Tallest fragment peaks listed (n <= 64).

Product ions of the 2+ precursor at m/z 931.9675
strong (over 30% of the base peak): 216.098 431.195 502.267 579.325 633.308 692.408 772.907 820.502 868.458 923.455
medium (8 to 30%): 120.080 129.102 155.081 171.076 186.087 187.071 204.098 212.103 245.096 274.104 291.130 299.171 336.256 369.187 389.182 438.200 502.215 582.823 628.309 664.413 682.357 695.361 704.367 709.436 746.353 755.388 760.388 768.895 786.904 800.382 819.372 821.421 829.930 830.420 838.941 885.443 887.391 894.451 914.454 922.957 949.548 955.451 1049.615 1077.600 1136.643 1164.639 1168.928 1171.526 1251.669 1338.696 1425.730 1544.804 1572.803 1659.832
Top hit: (pyro)-QTRPILKEQSSSSFSQG
Estimated confidence: very high, 99%
Alternatives: n/a
Mods: cyclisation to pyroglutamate on the N-terminus
Molecular formula: C79H127N23O29
Precursor mass error: +1.8 ppm
Bond coverage: 13 of 16
Neutral mass: 1861.920 Da
Fragment annotation: imm F 120.080; y2-H2O 186.087; y2-NH3 187.071; y2 204.098; int(QS) 216.098; y3-NH3 274.104; y3 291.130; b3 369.187; y4 438.200; b5 579.325; b10^2+ 582.823; a6 664.413; b6 692.408; b13-H2O^2+ 704.367; b14^2+ 786.904; b7 820.502; b15-H2O^2+ 821.421; b15^2+ 830.420; b16-H2O^2+ 885.443; b16^2+ 894.451; precursor-H2O^2+ 922.957; precursor-NH3^2+ 923.455; b8 949.548; a9 1049.615; b9 1077.600; a10 1136.643; b10 1164.639; y11 1171.526; b11 1251.669; b12 1338.696; b13 1425.730; a14 1544.804; b14 1572.803; b15 1659.832

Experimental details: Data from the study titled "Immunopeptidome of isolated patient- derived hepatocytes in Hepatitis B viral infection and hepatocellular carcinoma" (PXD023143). Species: Homo sapiens. Sample conditions: extract: HLA-I bound peptides (immunoprecipitation). The peptides under study were measured in the absence of a protease digestion step. Acquisition details: instrument Orbitrap Fusion Lumos, fragmentation HCD.